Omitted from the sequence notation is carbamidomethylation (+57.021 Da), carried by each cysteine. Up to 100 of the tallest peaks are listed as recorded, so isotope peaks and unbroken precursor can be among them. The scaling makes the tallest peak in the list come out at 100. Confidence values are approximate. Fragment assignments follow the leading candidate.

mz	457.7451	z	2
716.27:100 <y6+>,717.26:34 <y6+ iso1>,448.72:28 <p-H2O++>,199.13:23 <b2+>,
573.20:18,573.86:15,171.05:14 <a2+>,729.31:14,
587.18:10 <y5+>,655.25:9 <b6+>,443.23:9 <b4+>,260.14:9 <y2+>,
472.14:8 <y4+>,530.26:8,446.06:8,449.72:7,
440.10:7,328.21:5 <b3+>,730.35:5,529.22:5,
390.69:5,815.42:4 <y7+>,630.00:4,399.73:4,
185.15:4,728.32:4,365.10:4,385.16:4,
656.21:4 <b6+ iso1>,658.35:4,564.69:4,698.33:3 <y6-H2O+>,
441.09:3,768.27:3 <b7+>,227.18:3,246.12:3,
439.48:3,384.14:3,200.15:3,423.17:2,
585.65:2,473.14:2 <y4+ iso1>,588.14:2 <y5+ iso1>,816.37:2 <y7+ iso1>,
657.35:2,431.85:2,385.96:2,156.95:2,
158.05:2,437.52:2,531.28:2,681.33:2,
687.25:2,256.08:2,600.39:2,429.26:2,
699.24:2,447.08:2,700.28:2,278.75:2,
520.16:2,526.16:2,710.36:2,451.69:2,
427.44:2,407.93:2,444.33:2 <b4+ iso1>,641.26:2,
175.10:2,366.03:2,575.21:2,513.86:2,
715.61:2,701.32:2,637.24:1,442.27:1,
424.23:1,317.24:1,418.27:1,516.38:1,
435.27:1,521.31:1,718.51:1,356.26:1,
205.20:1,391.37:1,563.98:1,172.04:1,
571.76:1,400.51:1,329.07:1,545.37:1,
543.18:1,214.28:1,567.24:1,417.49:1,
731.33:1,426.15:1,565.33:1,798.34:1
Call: VVEDPDIK, confident, 99%
Mods: none | Elemental formula: C40H67N9O15 | Error: -0.0 ppm | Share of listed intensity explained: 54% | Bond coverage: 6 of 7 | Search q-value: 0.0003 | Source protein: ERBB-3 BINDING PROTEIN 1 (KP509_06G082300, A0A8T2UPR5) | Organism: Ceratopteris richardii | Measured neutral mass: 913.476 Da

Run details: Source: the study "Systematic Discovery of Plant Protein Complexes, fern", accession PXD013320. The sample material stems from Ceratopteris richardii. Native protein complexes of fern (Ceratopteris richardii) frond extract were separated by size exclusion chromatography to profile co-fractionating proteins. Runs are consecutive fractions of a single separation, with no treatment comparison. Recorded for this sample: run type: fraction series; material: frond extract; extract: native extract, size exclusion chromatography. Cleavage enzyme: trypsin. The peptides were measured on Orbitrap Fusion. Fragments were measured at unit resolution, so match them within 0.5 m/z.